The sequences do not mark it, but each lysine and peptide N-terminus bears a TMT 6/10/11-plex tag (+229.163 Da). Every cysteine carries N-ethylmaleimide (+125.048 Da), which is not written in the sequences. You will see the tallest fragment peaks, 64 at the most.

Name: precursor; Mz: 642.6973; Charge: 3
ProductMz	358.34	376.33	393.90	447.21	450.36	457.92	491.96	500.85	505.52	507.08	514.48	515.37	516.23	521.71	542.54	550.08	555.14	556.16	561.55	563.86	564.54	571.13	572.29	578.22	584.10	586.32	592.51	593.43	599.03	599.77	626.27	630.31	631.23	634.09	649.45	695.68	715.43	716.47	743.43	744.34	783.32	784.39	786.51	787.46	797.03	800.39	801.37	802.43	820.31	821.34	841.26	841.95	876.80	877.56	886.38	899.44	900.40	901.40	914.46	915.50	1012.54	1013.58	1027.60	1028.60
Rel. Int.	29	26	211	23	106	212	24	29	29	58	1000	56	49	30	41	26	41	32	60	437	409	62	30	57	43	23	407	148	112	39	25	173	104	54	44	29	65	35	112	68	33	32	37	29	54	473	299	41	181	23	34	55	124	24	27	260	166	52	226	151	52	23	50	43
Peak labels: 393.90 = b6²⁺ | 450.36 = y7²⁺ | 457.92 = b7²⁺ | 514.48 = b8²⁺ | 563.86 = b9²⁺ | 592.51 = b10²⁺ | 630.31 = y4 | 715.43 = b5 | 716.47 = b5 13C | 743.43 = y5 | 744.34 = y5 13C | 786.51 = b6 | 800.39 = y6 | 801.37 = y6 13C | 820.31 = b13²⁺ | 876.80 = b14²⁺ | 899.44 = y7 | 900.40 = y7 13C | 914.46 = b7 | 915.50 = b7 13C | 1012.54 = y8 | 1013.58 = y8 13C | 1027.60 = b8
Likeliest peptide: SVLDAAQIVGLNCLR
Probability correct: 99%
PTMs: only the fixed ones | Molecular formula: C81[13C]4H145N22[15N]O25S | Calculated monoisotopic mass: 1925.0607 Da | Intensity explained: 69% | Protein: Heat shock protein 105 kDa (Hsph1, Q61699) | Position in protein: 155-169 | Residues whose order the peaks leave open: S1-A5, N12-C13

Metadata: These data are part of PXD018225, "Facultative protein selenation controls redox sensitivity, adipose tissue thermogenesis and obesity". The sample was prepared from Mus musculus. Digestion of the proteins employed trypsin. Spectra were acquired by CID fragmentation; the instrument was LTQ Orbitrap Velos. Fragment masses are of low resolution, good to about 0.5 m/z.